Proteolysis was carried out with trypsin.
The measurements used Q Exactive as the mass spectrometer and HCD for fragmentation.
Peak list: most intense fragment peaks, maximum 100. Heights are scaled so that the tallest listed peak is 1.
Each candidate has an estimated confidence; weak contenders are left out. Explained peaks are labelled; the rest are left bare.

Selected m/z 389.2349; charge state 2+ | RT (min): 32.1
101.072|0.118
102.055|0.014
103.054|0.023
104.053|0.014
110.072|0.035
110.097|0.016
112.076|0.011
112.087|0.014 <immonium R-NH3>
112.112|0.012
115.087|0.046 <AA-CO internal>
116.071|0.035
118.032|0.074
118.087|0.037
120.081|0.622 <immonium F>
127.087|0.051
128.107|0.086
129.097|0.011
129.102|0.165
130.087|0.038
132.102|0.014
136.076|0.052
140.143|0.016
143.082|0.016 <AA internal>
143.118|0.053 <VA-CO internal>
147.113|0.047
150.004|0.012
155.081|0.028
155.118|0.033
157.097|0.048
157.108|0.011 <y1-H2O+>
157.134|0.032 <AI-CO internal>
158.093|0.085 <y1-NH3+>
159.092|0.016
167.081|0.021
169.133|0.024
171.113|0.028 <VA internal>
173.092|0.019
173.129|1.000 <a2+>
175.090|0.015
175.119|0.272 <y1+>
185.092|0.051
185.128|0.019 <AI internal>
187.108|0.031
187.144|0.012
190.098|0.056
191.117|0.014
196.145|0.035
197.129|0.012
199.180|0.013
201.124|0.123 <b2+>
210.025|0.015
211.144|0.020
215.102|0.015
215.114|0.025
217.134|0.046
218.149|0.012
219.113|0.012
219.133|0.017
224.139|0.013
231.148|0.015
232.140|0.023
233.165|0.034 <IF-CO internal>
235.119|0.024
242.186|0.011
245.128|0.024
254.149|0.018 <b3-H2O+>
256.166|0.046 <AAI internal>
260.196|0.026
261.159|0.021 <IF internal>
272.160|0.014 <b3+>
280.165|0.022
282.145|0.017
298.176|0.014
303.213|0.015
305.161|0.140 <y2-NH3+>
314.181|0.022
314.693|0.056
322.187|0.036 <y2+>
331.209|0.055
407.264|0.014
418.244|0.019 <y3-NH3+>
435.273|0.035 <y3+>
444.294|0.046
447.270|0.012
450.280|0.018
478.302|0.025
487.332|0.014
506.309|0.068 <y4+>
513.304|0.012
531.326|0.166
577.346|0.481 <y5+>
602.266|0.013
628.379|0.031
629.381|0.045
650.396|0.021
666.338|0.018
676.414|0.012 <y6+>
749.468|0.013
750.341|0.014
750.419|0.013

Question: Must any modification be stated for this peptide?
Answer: Negative.

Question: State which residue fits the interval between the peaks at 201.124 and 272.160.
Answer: Peak-to-peak difference 71.036; matches alanine (A), residue mass 71.037.

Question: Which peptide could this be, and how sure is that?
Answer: TVAAIFR (confidence 99%)

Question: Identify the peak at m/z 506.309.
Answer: m/z 506.309 corresponds to y4+, i.e. the last 4 residues (AIFR), charge 1+.

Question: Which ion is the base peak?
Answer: The m/z 173.129 peak is a2+, meaning the first 2 residues (TV), charge 1+, minus CO.

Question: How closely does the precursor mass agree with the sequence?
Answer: We calculate m/z 389.2345, so the error is +1.0 ppm.

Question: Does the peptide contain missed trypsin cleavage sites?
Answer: Zero missed sites.